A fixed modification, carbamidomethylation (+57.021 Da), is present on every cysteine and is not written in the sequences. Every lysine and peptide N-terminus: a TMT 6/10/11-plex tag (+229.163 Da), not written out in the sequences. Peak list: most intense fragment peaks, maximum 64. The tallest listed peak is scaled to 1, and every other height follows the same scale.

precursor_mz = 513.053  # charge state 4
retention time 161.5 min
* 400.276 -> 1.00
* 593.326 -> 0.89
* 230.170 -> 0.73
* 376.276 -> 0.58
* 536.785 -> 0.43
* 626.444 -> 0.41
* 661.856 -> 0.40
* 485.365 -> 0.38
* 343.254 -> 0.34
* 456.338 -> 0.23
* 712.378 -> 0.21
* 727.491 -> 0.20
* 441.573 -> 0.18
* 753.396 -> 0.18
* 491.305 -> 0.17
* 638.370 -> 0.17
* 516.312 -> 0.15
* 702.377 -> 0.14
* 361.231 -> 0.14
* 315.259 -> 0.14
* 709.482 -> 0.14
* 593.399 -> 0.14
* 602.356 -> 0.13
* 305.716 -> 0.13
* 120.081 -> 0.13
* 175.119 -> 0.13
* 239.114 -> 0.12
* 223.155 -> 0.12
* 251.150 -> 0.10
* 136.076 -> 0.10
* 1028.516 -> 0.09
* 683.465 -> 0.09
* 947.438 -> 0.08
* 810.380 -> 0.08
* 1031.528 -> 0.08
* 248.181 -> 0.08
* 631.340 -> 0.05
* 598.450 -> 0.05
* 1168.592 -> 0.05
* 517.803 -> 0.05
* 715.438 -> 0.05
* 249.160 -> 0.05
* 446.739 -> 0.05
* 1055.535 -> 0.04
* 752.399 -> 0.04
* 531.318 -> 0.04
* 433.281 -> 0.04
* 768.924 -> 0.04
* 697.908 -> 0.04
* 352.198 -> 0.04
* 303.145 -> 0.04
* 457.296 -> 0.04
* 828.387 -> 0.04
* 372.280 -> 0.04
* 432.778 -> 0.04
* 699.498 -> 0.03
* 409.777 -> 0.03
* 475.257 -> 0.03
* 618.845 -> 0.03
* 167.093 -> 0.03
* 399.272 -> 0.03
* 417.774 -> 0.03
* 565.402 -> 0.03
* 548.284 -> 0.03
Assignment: LGILTHLYRDFDK
Probability correct: 99%
Mods: only the fixed ones; Formula: C90[13C]8H155N21[15N]2O24; Theoretical neutral mass: 2048.1824 Da; Explained intensity: 76%; Bond coverage: 11 of 12; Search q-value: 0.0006; Protein's organism: Homo sapiens
Explained peaks:
120.08	immonium F
136.08	immonium Y
223.16	internal HL-CO
230.17	intact tag
239.11	internal TH
251.15	internal HL
315.26	a1
343.25	b1
352.20	internal LTH
372.28	a2
376.28	y1
400.28	b2
432.78	b6++
441.57	y8+++
446.74	y5-NH3++
475.26	y9+++
485.37	a3
491.31	y2
536.79	y6++
548.28	internal LYRD
593.33	y7++
598.45	a4
626.44	b4
638.37	y3
661.86	y8++
697.91	b10-NH3++
699.50	a5
709.48	b5-H2O
712.38	y9++
727.49	b5
753.40	y4
768.92	y10++
1055.54	y6-NH3
Probably mixed in: LLHQLADLVER (3+, m/z 512.64): y1 175.12, b2 456.34, y4 516.31, b3 593.40, y5 631.34, y6 702.38

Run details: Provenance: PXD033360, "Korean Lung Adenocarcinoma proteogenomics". The biological source of the sample is Homo sapiens. Sample details: material: lung tissue; clinical group: never-smoker lung adenocarcinoma without EGFR or ALK alteration; extract: tryptic peptides, high-pH reversed-phase fraction, global proteome; fraction: 15. Digestion protease: trypsin. Instrument: Q Exactive, HCD.